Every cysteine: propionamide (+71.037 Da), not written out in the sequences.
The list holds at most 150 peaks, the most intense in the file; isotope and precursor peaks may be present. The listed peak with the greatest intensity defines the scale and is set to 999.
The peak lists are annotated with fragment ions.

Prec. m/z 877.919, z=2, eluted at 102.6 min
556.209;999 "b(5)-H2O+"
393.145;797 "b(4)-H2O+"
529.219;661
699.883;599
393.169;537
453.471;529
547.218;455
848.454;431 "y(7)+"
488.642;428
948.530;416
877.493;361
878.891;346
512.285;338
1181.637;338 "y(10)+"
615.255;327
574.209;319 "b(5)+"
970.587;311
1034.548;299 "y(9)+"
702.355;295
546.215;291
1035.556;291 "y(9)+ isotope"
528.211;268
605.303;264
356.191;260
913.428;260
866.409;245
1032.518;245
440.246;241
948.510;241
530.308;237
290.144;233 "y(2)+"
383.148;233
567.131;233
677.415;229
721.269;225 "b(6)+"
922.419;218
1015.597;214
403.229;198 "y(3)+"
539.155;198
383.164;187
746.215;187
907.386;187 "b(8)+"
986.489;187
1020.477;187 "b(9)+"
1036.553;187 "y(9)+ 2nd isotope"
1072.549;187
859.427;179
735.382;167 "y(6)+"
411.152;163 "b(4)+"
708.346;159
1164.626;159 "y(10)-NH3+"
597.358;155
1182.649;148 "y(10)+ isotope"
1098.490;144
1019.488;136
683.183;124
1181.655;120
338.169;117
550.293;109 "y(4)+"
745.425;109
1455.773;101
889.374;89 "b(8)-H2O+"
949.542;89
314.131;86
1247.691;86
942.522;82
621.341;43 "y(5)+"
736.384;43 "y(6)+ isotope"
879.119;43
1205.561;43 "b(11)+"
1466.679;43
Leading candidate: [Gln->pyro-Glu]-QPDSYFSVLNAFIDR
Est. probability: 99%
PTMs: cyclisation to pyroglutamate on the N-terminus
Chemical formula: C81H115N19O25
Calculated mass: 1753.8312 Da
Backbone bonds with an ion: 9 of 14
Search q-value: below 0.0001
Organism: Homo sapiens
Measured neutral mass: 1753.823 Da

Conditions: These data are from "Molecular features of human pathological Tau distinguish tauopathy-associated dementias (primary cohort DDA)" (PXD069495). Sample: Homo sapiens. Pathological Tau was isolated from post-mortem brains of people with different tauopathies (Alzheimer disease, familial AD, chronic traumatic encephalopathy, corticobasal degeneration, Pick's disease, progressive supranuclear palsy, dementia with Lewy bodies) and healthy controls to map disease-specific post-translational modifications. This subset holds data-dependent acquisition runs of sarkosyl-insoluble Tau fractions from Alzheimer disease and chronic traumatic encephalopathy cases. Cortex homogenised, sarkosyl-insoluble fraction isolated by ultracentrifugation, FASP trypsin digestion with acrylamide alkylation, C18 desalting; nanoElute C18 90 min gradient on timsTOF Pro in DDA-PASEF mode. Protease used: trypsin. The mass spectrometer was timsTOF Pro.